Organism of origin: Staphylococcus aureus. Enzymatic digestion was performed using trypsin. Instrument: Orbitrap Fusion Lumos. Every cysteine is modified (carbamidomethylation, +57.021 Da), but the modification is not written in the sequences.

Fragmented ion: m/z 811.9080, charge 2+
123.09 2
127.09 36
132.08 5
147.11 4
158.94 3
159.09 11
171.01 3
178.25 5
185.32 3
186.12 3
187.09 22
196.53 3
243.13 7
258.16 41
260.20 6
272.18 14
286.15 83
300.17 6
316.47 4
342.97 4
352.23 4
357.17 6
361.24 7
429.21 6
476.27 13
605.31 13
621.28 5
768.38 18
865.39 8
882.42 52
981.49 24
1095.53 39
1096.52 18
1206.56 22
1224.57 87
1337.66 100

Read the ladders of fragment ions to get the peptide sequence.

Neutral mass 1621.801 Da (precursor m/z 811.9080, 2+).

The y series goes from the C-terminus, and its starting value is water plus a proton (19.018):
y1 147.11: +128.09 = K
y2 260.20: +113.09 = L/I
y3 361.24: +101.04 = T
y4 476.27: +115.03 = D
y5 605.31: +129.04 = E
y6 768.38: +163.07 = Y
y7 882.42: +114.04 = N
y8 981.49: +99.07 = V
y9 1095.53: +114.04 = N
y10 1224.57: +129.04 = E
y11 1337.66: +113.09 = L/I
Mass difference, last y ion to MH+: 285.15 = possibly E + R, or V + W (order not shown)

Together the steps give {285.15}LENVNYEDTLK, with each open stretch written as its mass. Leu and Ile weigh the same, so both are written L.

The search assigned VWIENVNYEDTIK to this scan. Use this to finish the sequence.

- VW: calculated 285.148, observed 285.15
The whole peptide comes to 1621.799 Da, against 1621.801 measured.

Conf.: high
Peak labels: y1 at 147.11, imm(W) at 159.09, internal IE at 243.13, a2 at 258.16, y2 at 260.20, internal WI-CO at 272.18, b2 at 286.15, internal WI at 300.17, internal IEN at 357.17, y3 at 361.24, internal WIE at 429.21, y4 at 476.27, y5 at 605.31, y6 at 768.38, y7-NH3 at 865.39, y7 at 882.42, y8 at 981.49, y9 at 1095.53, y10-H2O at 1206.56, y10 at 1224.57, y11 at 1337.66